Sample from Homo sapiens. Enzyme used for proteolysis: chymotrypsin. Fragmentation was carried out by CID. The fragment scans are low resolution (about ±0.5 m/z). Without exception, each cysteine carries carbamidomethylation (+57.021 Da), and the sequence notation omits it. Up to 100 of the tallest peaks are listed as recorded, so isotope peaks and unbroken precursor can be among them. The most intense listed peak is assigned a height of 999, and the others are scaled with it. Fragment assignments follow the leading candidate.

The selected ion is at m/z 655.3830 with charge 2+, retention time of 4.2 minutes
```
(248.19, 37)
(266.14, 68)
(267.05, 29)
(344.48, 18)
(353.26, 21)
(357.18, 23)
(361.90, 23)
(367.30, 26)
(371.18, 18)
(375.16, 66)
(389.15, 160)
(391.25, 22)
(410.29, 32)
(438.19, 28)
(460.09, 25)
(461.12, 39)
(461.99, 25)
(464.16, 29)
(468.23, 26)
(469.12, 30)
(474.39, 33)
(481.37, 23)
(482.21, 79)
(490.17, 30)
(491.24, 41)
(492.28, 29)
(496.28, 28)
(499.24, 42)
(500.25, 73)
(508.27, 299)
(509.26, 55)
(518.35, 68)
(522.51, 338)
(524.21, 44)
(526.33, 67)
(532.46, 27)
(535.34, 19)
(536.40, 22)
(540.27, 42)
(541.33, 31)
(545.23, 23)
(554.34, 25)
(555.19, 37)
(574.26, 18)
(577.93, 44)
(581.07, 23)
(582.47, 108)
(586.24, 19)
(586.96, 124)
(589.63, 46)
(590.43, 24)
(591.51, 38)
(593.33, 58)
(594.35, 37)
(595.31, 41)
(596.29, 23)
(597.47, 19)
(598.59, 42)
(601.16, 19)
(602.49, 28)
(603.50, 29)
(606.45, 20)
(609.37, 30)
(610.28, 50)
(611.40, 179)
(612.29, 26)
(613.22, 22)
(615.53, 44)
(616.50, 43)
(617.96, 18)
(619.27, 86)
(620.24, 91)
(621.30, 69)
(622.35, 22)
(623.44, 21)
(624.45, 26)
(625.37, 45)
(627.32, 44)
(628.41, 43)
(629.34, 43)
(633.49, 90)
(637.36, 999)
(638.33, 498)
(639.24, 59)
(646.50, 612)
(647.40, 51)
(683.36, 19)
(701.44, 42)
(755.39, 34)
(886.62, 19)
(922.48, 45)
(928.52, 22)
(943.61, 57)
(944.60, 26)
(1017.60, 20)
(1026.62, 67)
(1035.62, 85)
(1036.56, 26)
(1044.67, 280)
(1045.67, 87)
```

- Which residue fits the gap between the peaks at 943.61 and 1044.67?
  The spacing comes out at 101.06. That corresponds to threonine (T), residue mass 101.05.

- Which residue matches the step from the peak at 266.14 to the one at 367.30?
  A gap of 101.16 fits threonine (T), residue mass 101.05.

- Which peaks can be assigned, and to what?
  943.61 = y10, 1044.67 = y11 +T, 586.96 = y12 2+ +K, 266.14 = b2 +HK, 367.30 = b3 +T, 683.36 = b7, 922.48 = b10 +PAA, 1035.62 = b11 +I, 582.47 = b12 2+ +K, 1026.62 = y11-H2O, 248.19 = b2-H2O, 595.31 = b6-NH3, 1017.60 = b11-H2O, 646.50 = precursor-H2O 2+, 944.60 = y10 iso1, 1036.56 = b11 iso1, 1045.67 = y11 iso1

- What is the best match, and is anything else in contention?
  HKTSTGAPAAIKK
Confidence in the match: 0.99

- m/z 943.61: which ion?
  The peak at m/z 943.61 is assigned to y10, which represents the last 10 residues (STGAPAAIKK), charge 1+.

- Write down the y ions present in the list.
  y10, y11 and y12.